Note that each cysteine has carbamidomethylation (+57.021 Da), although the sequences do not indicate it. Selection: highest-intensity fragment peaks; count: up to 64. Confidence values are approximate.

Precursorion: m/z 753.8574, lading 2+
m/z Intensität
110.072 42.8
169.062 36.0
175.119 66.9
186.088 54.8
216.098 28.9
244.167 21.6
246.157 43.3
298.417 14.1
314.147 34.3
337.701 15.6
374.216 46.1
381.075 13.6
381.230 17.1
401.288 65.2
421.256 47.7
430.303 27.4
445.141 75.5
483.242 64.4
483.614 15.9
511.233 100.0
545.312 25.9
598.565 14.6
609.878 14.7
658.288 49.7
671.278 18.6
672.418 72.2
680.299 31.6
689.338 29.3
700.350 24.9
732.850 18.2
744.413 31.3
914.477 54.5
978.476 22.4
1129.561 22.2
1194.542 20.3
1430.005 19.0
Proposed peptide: GQQSQSM[+15.9949]AQK[+43.0058]QAR
Confidence in the match: 90%
Mods: oxidation on M7 and carbamylation on K10; Chemical formula: C57H99N23O23S; Monoisotopic mass: 1505.7005 Da; Mass error: -0.2 ppm; Matched intensity: 43%; Bond coverage: 8 of 12; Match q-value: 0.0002; Source protein: ATP-binding protein Uup (uup, A0A7H8UID7); Taxon: Enterobacter cloacae; Residues whose order the peaks leave open: G1-Q2, S4-Q5, S6-M7, A8-Q9
Peaks accounted for:
| m/z | ion |
|---|---|
| 169.062 | b2-NH3 |
| 175.119 | y1 |
| 186.088 | b2 |
| 246.157 | y2 |
| 314.147 | b3 |
| 374.216 | y3 |
| 511.233 | b5-H2O |
| 545.312 | y4 |
| 658.288 | b12-NH3 2+ |
| 744.413 | y6 |
| 914.477 | y8-CH4SO |
| 978.476 | y8 |

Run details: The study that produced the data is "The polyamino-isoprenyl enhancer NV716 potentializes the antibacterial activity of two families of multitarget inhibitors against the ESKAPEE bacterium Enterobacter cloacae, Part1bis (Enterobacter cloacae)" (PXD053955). Sample species: Enterobacter cloacae. Sample details: strain: ATCC 23355; material: cell lysate; extract: streptavidin enrichment of click-labelled proteins. The enzyme used for digestion was trypsin. MS/MS acquired on Q Exactive Plus. Fragment peaks have been charge-reduced to 1+ wherever their charge could be determined.